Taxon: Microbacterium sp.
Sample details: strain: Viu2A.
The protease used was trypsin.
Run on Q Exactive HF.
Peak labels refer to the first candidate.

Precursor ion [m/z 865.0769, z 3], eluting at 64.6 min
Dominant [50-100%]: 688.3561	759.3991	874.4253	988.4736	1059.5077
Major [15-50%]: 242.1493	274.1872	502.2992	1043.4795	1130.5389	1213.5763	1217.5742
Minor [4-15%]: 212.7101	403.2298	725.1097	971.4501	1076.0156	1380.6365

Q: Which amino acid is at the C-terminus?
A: Arginine (R)

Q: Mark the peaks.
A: 274.1872 (y2 +VR) | 403.2298 (y3 +E) | 502.2992 (y4 +V) | 688.3561 (y6 +GE) | 759.3991 (y7 +A) | 874.4253 (y8 +D) | 988.4736 (y9 +N) | 1059.5077 (y10 +A) | 1130.5389 (y11 +A) | 1217.5742 (y12 +S) | 1380.6365 (y13 +Y) | 242.1493 (b3 +GLA) | 971.4501 (b10) | 1213.5763 (b12 +LE)

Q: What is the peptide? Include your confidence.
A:
1. GLASDGGEQRLEYSAANDAGEVEVR - 99%

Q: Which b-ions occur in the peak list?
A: b3, b10 and b12.

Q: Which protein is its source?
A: Protein translocase subunit SecA (secA, A0AAJ5V9M0, Microbacterium maritypicum), residues 848 to 872.